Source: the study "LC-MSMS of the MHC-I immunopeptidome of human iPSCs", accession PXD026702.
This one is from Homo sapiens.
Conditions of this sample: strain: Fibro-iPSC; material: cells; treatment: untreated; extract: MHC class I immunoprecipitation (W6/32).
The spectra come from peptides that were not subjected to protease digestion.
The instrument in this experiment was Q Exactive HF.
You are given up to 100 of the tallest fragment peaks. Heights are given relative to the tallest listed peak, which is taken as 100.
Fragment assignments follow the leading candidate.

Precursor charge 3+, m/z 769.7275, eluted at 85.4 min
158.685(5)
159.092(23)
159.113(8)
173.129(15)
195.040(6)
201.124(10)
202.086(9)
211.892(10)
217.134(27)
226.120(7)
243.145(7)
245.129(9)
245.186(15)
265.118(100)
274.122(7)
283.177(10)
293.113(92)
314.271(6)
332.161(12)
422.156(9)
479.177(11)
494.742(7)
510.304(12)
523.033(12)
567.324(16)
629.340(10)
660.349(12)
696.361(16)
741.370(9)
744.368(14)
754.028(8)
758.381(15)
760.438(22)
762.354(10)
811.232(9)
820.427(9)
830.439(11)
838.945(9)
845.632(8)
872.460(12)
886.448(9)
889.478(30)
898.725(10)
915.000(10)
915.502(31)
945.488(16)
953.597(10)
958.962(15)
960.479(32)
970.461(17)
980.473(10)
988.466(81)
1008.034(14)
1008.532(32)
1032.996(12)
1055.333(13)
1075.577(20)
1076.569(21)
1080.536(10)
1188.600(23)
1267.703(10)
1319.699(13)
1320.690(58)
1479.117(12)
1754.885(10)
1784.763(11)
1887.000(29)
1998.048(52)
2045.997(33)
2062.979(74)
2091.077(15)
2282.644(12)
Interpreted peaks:
imm(W)	159.092
internal-SL-CO	173.129
internal-SL	201.124
internal-PF-CO	217.134
internal-KN	243.145
internal-PF	245.129
y2	245.186
a2	265.118
internal-PGK	283.177
b2	293.113
internal-PFS	332.161
b3	422.156
b4	479.177
b9++	494.742
internal-PGKNL	510.304
y17+++	629.340
y11++	660.349
y6	760.438
y7-NH3	872.460
y7	889.478
y16++	915.000
a9	960.479
b9-H2O	970.461
b9	988.466
y18++	1008.034
y18++ M+1	1008.532
y9	1075.577
y11	1319.699
y18-NH3	1998.048
b18	2062.979
Best match: YEEGPGKNLPFSVENKWSLL
Certainty: probable, 90%
Elemental formula: C107H159N25O32
Mass error: +1.0 ppm
Bonds covered: 8 of 19
Protein match: Cytochrome c oxidase subunit 7C, mitochondrial (COX7C, P15954)
Species: Homo sapiens
Precursor neutral mass: 2306.161 Da
Order taken from the database: Y1-E2, P5-L9, P10-F11, S12-V13, N15-S18